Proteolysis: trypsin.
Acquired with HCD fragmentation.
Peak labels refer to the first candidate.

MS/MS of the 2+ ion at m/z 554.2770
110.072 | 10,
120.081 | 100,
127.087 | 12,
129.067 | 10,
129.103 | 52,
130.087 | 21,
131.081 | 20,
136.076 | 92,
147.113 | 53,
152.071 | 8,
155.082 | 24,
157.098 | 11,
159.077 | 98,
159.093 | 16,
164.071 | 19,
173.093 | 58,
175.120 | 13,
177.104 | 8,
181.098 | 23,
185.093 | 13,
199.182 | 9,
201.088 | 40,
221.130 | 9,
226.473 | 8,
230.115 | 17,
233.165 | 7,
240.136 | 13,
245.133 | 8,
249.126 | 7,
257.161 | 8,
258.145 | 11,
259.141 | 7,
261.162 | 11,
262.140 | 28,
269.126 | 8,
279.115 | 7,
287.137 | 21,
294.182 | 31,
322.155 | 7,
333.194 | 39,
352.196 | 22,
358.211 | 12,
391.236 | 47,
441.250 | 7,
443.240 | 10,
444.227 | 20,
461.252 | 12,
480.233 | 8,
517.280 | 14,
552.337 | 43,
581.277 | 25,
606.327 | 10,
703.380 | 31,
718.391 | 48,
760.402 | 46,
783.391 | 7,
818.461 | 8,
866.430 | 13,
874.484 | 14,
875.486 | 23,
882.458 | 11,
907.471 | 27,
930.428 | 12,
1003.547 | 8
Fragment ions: 147.11 is y1 +K, 294.18 is y2 +F, 391.24 is y3 +P, 606.33 is y5 +SQ, 703.38 is y6 +P, 352.20 is y6^2, 760.40 is y7 +G, 907.47 is y8 +F, 201.09 is b2 +AE, 129.10 is y1-18, 130.09 is y1-17, 173.09 is a2, 120.08 is imm F
Sequence: AEFGPSQPFK, 99%
Modifications: none
Theoretical neutral mass: 1106.5397 Da
Precursor mass error: -0.2 ppm
Bond coverage: 7 of 9
Observed mass: 1106.539 Da
Order taken from the database: A1-E2, S6-Q7